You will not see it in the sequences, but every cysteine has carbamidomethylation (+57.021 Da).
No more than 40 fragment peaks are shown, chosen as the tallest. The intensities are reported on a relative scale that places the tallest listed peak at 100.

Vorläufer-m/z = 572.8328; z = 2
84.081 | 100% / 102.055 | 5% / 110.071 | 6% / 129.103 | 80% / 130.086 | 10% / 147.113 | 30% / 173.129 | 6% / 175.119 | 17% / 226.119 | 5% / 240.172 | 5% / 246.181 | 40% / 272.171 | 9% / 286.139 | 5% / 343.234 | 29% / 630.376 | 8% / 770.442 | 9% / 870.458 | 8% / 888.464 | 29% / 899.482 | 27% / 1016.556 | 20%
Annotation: imm K-NH3 (84.081), imm E (102.055), y(1)-H2O (129.103), y(1)-NH3 (130.086), y(1) (147.113), b(2)-NH3 (240.172), y(2) (246.181), internal-EVG (286.139), y(6) (630.376), b(7) (770.442), y(8)-H2O (870.458), y(8) (888.464), b(8) (899.482), y(9) (1016.556)
Peptide matches:
1. KKEEVGVEVK: 0.99
Formula: C50H89N13O17 | Bond coverage: 6 of 9

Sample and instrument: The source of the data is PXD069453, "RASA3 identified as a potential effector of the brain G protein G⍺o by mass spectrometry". The sample analysed here came from Mus musculus. Digestion of the proteins employed trypsin. The experiment used Q Exactive Plus as its mass spectrometer.